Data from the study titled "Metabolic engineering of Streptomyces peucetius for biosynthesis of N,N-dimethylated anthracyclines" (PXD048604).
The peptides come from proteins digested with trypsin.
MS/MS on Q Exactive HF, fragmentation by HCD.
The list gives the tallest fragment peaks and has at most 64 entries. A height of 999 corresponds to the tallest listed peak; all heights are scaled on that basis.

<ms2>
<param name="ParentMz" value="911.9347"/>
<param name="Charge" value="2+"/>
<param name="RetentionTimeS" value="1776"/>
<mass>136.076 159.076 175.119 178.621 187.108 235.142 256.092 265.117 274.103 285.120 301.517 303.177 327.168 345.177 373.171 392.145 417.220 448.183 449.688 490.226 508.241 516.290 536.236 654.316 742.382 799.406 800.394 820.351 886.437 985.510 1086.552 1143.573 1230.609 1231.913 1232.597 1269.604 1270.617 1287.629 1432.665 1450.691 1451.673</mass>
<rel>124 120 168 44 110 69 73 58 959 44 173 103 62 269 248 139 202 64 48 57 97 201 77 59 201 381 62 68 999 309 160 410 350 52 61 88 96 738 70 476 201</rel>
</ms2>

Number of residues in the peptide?
Number of residues: 18.

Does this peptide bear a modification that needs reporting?
The answer is no.

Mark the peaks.
175.119 y1
303.177 y2
417.220 y3
516.290 y4
742.382 y6
799.406 y7
886.437 y8
985.510 y9
1086.552 y10
1143.573 y11
1230.609 y12
1287.629 y13
1450.691 y14
159.076 b2
274.103 b3
373.171 b4
536.236 b5
256.092 b3-H2O
820.351 b9-H2O
345.177 a4
508.241 a5
187.108 int VS
136.076 immonium Y

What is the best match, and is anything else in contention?
TGDVYGSGTVSGPEVNQR
Confidence: near certain, 99%

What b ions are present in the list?
b2, b3, b4 and b5.

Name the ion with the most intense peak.
m/z 886.437 = y8; the last 8 residues (SGPEVNQR), charge 1+.